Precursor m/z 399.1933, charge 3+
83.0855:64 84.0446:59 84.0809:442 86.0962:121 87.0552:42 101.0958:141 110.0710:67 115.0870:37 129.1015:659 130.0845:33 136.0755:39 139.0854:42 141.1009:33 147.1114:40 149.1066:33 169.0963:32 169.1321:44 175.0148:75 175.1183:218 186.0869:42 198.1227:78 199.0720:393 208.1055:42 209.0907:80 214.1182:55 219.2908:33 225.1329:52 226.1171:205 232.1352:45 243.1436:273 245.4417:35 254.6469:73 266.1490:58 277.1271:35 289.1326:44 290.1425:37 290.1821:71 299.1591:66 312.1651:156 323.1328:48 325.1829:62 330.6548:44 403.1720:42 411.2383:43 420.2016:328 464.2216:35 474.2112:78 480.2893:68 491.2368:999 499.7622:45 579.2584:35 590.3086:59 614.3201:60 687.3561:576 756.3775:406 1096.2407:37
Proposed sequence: VNKS(ph)PVANMR
Posterior probability: 99%
Runners-up: none
Modified residues: phosphorylation on S4
Molecular formula: C46H83N16O17PS
Precursor error: +0.0 ppm
Bonds covered: 6 of 9
Measured neutral mass: 1194.558 Da
Order not fixed by the main ion series: V1-N2, K3-S4, N8-M9
Fragment annotation: 491.2368 y4 | 687.3561 y6 | 84.0809 imm(K-NH3) | 756.3775 y7-H3PO4 | 420.2016 y3 | 243.1436 internal-NK | 175.1183 y1 | 474.2112 y4-NH3 | 254.6469 b5-H3PO4^2 | 325.1829 b3-NH3 | 590.3086 y5 | 214.1182 b2 | 499.7622 y9-H3PO4^2 | 289.1326 y2-NH3 | 411.2383 b4-H3PO4 | 87.0552 imm(N) | 186.0869 internal-AN | 403.1720 y3-NH3

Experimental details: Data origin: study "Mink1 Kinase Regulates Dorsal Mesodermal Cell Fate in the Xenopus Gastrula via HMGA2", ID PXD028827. The analysed material came from Xenopus tropicalis. The sample: material: whole embryo lysate, soluble fraction; genotype: wild type; treatment: uninjected control; time: stage 10. The spectra were recorded on LTQ Orbitrap Elite.